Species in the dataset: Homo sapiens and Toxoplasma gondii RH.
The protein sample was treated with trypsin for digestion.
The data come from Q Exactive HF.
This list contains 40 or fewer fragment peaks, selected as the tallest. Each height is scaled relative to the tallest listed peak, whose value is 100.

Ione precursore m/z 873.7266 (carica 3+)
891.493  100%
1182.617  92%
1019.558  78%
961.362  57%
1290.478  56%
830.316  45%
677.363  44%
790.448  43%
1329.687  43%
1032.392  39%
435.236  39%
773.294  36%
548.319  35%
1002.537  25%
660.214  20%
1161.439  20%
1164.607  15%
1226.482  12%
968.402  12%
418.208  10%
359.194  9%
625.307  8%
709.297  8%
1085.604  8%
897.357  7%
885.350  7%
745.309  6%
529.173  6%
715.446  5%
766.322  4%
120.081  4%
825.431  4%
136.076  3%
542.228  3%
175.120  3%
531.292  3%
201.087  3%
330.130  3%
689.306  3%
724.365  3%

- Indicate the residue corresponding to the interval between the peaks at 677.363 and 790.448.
  The spacing comes out at 113.085. That corresponds to leucine or isoleucine (L/I), residue mass 113.084.

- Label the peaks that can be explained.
    175.12 y1 +R
  435.24 y3 +PY
  548.32 y4 +L
  677.36 y5 +E
  790.45 y6 +L
  891.49 y7 +T
  1019.56 y8 +Q
  1182.62 y9 +Y
  1329.69 y10 +F
  529.17 b4
  660.21 b5 +M
  773.29 b6 +I
  830.32 b7 +G
  961.36 b8 +M
  1032.39 b9 +A
  1161.44 b10 +E
  1290.48 b11 +E
  418.21 y3-NH3
  531.29 y4-NH3
  1002.54 y8-NH3
  1164.61 y9-H2O
  709.30 b6-CH4SO
  766.32 b7-CH4SO
  897.36 b8-CH4SO
  968.40 b9-CH4SO
  1226.48 b11-CH4SO
  201.09 AE internal
  330.13 AEE internal
  120.08 imm(F)
  136.08 imm(Y)

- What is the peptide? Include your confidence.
  M[+15.9949]HEDMIGMAEEFYQTLELPYR
P(correct): 0.90
Alternatives: MHEDM[+15.9949]IGMAEEFYQTLELPYR, probability 0.05

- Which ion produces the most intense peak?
  Peak at m/z 891.493, assigned y7: the last 7 residues (TLELPYR), charge 1+.